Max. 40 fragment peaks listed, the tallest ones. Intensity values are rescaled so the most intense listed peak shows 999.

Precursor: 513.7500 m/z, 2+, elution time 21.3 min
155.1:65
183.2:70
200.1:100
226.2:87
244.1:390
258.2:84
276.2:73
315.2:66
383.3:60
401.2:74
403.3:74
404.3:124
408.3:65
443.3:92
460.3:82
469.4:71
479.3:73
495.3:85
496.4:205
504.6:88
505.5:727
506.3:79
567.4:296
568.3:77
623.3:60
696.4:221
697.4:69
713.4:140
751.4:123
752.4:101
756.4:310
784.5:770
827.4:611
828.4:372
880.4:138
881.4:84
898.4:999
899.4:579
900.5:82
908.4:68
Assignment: KAMEYGAEK [0.99]
Calculated monoisotopic mass: 1025.4852 Da; Precursor error: +0.3 ppm; Bond coverage: 7 of 8; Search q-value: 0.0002; Neutral mass: 1025.485 Da; Stretches of unproven order: G6-A7
Interpreted peaks: [(898.4, "y_8"), (827.4, "y_7"), (899.4, "y_8 13C"), (828.4, "y_7 13C"), (567.4, "y_5"), (696.4, "y_6"), (880.4, "b_8"), (404.3, "y_4"), (751.4, "b_7"), (200.1, "b_2"), (443.3, "b_4-NH3"), (504.6, "parent-H2O 2+"), (258.2, "y_2-H2O"), (460.3, "b_4"), (568.3, "y_5 13C"), (276.2, "y_2"), (183.2, "b_2-NH3"), (697.4, "y_6 13C"), (623.3, "b_5")]

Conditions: Sample details: organism: enrichment culture (Acetobacterium wieringae and Comamonas sp.); material: cells; medium: H2/bicarbonate minimal medium; treatment: no isoprene; time: 10 days. Proteolysis: trypsin. Recorded with HCD fragmentation (instrument: Orbitrap Fusion Lumos). MS2 resolution: low (0.5 m/z tolerance).